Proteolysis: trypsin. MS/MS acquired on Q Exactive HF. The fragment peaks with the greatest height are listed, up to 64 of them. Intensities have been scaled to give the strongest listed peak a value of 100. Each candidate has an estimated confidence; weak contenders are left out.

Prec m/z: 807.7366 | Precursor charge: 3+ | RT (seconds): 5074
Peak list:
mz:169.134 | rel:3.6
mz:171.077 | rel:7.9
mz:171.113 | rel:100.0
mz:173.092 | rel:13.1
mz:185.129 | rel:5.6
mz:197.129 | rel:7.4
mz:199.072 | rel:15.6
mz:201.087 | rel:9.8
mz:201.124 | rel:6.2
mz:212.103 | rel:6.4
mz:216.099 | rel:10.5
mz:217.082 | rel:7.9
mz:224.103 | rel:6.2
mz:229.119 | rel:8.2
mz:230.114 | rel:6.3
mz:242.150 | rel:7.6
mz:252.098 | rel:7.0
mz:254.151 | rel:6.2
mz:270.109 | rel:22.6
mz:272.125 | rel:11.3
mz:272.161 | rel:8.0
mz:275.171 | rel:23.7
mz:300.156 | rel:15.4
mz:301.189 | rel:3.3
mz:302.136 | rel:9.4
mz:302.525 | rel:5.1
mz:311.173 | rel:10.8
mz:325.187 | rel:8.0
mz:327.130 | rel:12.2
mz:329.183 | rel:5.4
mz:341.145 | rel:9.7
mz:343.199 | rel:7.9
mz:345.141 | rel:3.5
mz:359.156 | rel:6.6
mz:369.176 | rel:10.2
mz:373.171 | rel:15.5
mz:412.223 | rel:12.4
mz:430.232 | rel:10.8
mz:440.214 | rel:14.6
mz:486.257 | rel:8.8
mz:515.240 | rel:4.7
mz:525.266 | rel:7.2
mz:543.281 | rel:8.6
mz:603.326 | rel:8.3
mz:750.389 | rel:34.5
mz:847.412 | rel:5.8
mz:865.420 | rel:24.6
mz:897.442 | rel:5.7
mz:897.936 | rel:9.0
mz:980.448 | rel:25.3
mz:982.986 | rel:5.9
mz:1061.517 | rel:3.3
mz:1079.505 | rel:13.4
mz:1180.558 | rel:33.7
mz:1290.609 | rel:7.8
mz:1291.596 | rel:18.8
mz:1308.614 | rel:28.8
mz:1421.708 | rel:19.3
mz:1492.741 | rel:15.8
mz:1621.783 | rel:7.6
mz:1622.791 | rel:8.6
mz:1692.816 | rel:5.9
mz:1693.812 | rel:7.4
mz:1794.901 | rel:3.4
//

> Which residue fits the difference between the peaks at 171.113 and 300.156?
Measured gap 129.043 versus residue mass 129.043: a match to glutamate (E).

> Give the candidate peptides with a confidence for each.
AVESAGLTAEAIQTVDDFGRDGAK
Confidence: firm
Other possibilities: -

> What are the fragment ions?
171.11: b2; 173.09: int TA; 185.13: int AI; 199.07: int ES-H2O; 201.09: int AE; 201.12: y2-NH3; 212.10: int QT-H2O; 216.10: int SAG; 217.08: int ES; 229.12: int VE; 230.11: int QT; 242.15: int IQ; 272.13: int AEA; 272.16: a3; 275.17: y3; 300.16: b3; 302.14: int TAE; 311.17: int QTV-H2O; 325.19: int IQT-H2O; 329.18: int QTV; 343.20: int IQT; 345.14: int ESAG; 369.18: b4-H2O; 373.17: y4-NH3; 440.21: b5-H2O; 515.24: b6; 603.33: y6; 750.39: y7; 847.41: y8-H2O; 865.42: y8; 897.44: y17++; 897.94: y17++ 13C; 980.45: y9; 1061.52: y21++; 1079.51: y10; 1180.56: y11; 1290.61: y12-H2O; 1291.60: y12-NH3; 1308.61: y12; 1421.71: y13; 1492.74: y14; 1621.78: y15; 1622.79: y15 13C; 1692.82: y16; 1693.81: y16 13C